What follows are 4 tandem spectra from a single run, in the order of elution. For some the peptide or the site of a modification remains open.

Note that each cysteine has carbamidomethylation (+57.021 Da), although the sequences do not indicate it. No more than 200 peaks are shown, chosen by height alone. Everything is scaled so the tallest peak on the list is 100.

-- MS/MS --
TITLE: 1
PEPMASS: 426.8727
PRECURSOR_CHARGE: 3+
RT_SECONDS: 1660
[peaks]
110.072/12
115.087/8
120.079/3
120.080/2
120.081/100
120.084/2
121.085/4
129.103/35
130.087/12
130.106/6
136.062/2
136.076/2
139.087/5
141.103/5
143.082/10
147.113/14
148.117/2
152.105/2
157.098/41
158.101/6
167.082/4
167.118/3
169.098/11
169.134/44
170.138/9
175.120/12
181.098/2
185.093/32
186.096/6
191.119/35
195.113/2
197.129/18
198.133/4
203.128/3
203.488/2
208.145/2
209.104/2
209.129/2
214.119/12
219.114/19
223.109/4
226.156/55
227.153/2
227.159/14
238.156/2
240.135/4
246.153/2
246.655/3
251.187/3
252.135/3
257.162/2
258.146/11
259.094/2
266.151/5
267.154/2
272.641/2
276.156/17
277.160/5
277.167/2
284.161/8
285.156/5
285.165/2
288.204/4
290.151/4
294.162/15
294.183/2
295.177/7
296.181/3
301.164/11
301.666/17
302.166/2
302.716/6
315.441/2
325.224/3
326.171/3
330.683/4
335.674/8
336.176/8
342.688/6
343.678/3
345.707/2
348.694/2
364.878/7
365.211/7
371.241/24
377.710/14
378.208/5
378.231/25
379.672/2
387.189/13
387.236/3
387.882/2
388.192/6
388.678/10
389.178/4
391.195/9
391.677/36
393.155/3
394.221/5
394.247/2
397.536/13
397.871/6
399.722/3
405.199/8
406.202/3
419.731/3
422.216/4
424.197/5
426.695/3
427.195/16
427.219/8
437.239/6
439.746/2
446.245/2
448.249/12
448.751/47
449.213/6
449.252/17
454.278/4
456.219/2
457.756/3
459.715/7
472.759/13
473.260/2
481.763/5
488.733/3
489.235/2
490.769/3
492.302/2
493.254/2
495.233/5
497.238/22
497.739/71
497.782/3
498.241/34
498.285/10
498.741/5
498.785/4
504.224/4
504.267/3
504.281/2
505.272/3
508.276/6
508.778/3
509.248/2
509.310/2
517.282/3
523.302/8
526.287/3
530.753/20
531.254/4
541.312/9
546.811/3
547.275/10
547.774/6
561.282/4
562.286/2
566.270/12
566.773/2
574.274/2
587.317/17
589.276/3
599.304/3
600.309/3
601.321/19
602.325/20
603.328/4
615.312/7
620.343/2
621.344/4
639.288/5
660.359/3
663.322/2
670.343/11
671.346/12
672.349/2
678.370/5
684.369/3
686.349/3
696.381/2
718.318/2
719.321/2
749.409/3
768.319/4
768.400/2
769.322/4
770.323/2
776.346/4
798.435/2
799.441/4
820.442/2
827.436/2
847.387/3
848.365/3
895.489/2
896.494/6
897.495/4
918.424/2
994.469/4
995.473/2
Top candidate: FAAAAAHST[Phospho]PVR
Certainty: fairly confident
Other candidates: FAAAAAHS[Phospho]TPVR (doubtful)
The peaks do not settle the modification site.
PTMs: phosphorylation on T9 | Precursor error: +3.5 ppm | Order not fixed by the main ion series: S8-T9, P10-V11
Annotated peaks, assuming the first: 175.120 y1, 371.241 y3, 639.288 y5, 776.346 y6, 388.678 y6^2, 847.387 y7, 424.197 y7^2, 918.424 y8, 459.715 y8^2, 495.233 y9^2, 530.753 y10^2, 566.270 y11^2, 219.114 b2, 290.151 b3, 257.162 y2-NH3, 454.278 y4-H3PO4, 541.312 y5-H3PO4, 678.370 y6-H3PO4, 379.672 y6-H2O^2, 749.409 y7-H3PO4, 820.442 y8-H3PO4, 446.245 y9-H3PO4^2, 481.763 y10-H3PO4^2, 517.282 y11-H3PO4^2, 191.119 a2, 214.119 int(AAA), 285.156 int(AAAA), 110.072 H immonium, 120.081 F immonium, 121.085 F immonium M+1, 389.178 y6^2 M+1, 531.254 y10^2 M+1, 566.773 y11^2 M+1

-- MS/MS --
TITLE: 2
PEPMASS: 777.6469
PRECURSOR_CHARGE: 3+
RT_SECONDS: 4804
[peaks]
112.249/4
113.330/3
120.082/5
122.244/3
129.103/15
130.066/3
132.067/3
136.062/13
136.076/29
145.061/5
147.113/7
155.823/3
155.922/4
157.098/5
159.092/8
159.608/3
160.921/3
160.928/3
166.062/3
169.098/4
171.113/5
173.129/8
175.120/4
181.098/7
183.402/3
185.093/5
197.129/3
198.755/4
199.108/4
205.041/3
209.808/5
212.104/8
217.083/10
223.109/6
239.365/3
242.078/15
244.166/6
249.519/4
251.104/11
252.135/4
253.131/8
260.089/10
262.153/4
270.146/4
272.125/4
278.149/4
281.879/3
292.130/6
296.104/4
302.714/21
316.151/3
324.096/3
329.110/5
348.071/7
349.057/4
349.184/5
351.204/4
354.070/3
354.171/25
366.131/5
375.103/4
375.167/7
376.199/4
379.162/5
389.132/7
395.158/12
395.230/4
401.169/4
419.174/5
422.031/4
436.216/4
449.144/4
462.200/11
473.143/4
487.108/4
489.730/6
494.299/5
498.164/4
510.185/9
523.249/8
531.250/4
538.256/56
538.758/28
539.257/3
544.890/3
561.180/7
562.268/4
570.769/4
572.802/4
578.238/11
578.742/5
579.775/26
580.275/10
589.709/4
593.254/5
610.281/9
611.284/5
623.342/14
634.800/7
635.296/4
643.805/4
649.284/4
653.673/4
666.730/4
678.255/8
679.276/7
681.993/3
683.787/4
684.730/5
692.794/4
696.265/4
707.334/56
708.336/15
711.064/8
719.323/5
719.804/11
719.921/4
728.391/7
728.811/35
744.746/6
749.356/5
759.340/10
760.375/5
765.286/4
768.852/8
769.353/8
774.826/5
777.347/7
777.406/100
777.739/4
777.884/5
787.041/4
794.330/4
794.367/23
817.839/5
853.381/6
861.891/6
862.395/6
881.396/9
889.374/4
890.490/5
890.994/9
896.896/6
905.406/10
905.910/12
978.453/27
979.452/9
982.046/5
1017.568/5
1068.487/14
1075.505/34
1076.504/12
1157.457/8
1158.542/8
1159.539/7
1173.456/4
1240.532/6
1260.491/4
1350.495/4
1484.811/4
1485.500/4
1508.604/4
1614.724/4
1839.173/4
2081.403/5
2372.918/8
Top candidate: GSDYSWSYQT[Phospho]PPSSPSSSSSR via the M+1 peak
Certainty: fairly confident
Other candidates: GSDYSWS[Phospho]YQTPPSSPSSSSSR via the M+1 peak (doubtful)
The peaks do not settle the modification site.
PTMs: phosphorylation on T10 | Order not fixed by the main ion series: G1-S2, Y4-S5, S7-Y8, Q9-T10
Annotated peaks, assuming the first: 175.120 y1, 262.153 y2, 349.184 y3, 436.216 y4, 523.249 y5, 610.281 y6, 707.334 y7, 354.171 y7^2, 794.367 y8, 881.396 y9, 978.453 y10, 489.730 y10^2, 1075.505 y11, 538.256 y11^2, 692.794 y13^2, 817.839 y15^2, 145.061 b2, 260.089 b3, 510.185 b5, 696.265 b6, 593.254 y6-NH3, 1158.542 y12-H3PO4, 579.775 y12-H3PO4^2, 643.805 y13-H3PO4^2, 683.787 y13-H2O^2, 768.852 y15-H3PO4^2, 861.891 y16-H3PO4^2, 905.406 y17-H3PO4^2, 242.078 b3-H2O, 678.255 b6-H2O, 765.286 b7-H2O, 1157.457 b10-H3PO4, 157.098 int(PS-CO), 185.093 int(PS), 223.109 int(YS-CO), 251.104 int(YS), 272.125 int(PSS), 292.130 int(YQ), 366.131 int(SDY), 379.162 int(SYQ), 473.143 int(YQT[Phospho]), 136.076 Y immonium, 159.092 W immonium, 538.758 y11^2 M+1, 539.257 y11^2 M+2, 580.275 y12-H3PO4^2 M+1, 611.284 y6 M+1, 708.336 y7 M+1, 769.353 y15-H3PO4^2 M+1, 862.395 y16-H3PO4^2 M+1, 905.910 y17-H3PO4^2 M+1, 979.452 y10 M+1, 1076.504 y11 M+1, 1159.539 y12-H3PO4 M+1

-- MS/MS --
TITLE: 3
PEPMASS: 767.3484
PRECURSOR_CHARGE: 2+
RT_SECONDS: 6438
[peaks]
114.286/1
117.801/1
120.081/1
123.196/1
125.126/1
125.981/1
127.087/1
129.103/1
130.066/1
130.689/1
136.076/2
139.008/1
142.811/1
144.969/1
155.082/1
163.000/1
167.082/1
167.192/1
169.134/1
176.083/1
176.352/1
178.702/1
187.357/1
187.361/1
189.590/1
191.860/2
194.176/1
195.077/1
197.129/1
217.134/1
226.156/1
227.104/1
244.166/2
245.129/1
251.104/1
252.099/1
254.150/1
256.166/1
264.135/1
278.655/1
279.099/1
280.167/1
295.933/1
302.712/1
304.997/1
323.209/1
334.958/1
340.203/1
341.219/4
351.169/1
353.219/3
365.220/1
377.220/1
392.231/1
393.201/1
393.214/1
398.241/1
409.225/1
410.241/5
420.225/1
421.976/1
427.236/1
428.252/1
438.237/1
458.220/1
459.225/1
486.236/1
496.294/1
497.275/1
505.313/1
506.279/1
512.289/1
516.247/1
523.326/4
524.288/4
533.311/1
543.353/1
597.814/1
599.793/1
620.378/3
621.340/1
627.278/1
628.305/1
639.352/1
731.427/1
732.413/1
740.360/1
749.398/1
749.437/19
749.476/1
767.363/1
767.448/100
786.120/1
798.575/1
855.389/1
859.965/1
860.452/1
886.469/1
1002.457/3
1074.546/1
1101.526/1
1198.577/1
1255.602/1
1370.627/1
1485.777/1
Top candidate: YDGPVFDLTTT[Phospho]PK
Certainty: tentative
Other candidates: YDGPVFDLTT[Phospho]TPK (doubtful); YDGPVFDLT[Phospho]TTPK (doubtful)
The peaks do not settle the modification site.
Annotated peaks, assuming the first: 244.166 y2, 627.278 y5, 740.360 y6, 855.389 y7, 1002.457 y8, 1101.526 y9, 1198.577 y10, 599.793 y10^2, 1255.602 y11, 628.305 y11^2, 1370.627 y12, 279.099 b2, 129.103 y1-H2O, 226.156 y2-H2O, 428.252 y4-H3PO4, 251.104 a2, 120.081 F immonium, 136.076 Y immonium

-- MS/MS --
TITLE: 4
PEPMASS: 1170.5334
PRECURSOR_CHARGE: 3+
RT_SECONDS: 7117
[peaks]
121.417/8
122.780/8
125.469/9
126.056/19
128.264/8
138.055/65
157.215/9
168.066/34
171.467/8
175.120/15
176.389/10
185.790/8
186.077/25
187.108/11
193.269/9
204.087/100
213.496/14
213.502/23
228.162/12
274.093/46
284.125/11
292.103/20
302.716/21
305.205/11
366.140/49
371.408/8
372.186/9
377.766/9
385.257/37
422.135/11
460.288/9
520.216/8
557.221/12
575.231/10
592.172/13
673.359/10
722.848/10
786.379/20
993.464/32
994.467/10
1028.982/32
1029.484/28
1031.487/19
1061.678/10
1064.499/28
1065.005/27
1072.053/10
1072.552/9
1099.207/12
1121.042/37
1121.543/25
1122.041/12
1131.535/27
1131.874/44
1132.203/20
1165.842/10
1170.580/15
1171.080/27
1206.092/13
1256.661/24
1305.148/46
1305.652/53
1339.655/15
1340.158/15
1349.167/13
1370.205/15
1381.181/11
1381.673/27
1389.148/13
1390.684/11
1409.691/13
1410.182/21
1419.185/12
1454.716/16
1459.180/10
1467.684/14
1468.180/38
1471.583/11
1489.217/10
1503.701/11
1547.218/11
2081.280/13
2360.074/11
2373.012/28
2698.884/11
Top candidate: DSVDSAGTS[Phospho]PTAVLAAGEEVGAGGGPGGGRPGAGT[Phospho]PLR via the M+1 peak
Certainty: fairly confident
PTMs: phosphorylation on S9 and phosphorylation on T35 | Order not fixed by the main ion series: D1-A6, G7-S9, P10-T11, A12-V13, G17-V20, G21-T35, P36-L37
Annotated peaks: 175.120 y1, 385.257 y3, 786.379 y18^2, 993.464 y22^2, 1028.982 y23^2, 1064.499 y24^2, 1121.042 y25^2, 1206.092 y27^2, 1305.148 y29^2, 1467.684 y32^2, 575.231 b6, 673.359 y16-H3PO4^2, 1072.053 y25-H3PO4^2, 1339.655 y30-H3PO4^2, 1459.180 y32-NH3^2, 284.125 b3-H2O, 557.221 b6-H2O, 2373.012 b27-H2O, 1029.484 y23^2 M+1, 1065.005 y24^2 M+1, 1072.552 y25-H3PO4^2 M+1, 1121.543 y25^2 M+1, 1122.041 y25^2 M+2, 1305.652 y29^2 M+1, 1340.158 y30-H3PO4^2 M+1, 1468.180 y32^2 M+1

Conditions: The sample comes from Homo sapiens. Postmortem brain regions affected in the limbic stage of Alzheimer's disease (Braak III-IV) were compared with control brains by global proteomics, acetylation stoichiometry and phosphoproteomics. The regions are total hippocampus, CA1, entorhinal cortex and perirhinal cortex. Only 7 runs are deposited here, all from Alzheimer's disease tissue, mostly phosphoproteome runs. Cryostat sections lysed in SDS/DTT, alkylated, ethanol precipitated; lysines chemically acetylated with NAS-d3 for global/acetylome, or Fe(III)-IMAC phosphopeptide enrichment; tryptic digestion; nanoLC C18 on Q Exactive HF-X, top20 or top15 DDA. Sample details: material: brain tissue, perirhinal cortex; clinical group: Alzheimer's disease (Braak stage III-IV); extract: Fe(III)-IMAC phosphopeptide enrichment. The enzyme used for digestion was trypsin. Precursors were fragmented using HCD.